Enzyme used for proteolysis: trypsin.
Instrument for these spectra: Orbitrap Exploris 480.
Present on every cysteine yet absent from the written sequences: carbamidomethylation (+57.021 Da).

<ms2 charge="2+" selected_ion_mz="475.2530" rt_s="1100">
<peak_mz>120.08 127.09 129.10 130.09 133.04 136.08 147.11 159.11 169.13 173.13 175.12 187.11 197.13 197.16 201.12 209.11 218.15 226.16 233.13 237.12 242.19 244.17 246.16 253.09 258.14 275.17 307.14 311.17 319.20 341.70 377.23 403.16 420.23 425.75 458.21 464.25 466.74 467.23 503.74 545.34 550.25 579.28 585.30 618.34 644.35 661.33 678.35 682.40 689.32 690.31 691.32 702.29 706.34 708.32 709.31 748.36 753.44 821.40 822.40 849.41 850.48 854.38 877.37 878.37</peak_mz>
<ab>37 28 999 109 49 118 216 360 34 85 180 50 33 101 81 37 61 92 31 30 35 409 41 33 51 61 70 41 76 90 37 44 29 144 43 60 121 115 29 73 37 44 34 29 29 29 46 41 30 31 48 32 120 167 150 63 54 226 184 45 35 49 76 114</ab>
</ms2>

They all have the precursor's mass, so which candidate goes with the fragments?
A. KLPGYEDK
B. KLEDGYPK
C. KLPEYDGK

B = KLEDGYPK. The matched b and y ions number 4 for A, 8 for B and 4 for C.

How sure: high
Matched peaks:
y1-H2O	129.10
y1-NH3	130.09
imm Y	136.08
y1	147.11
y2-H2O	226.16
b2	242.19
y2	244.17
y4	464.25
p-NH3++	466.74
y5	579.28
a6	678.35
b6-NH3	689.32
y6-H2O	690.31
b6	706.34
y6	708.32
y7	821.40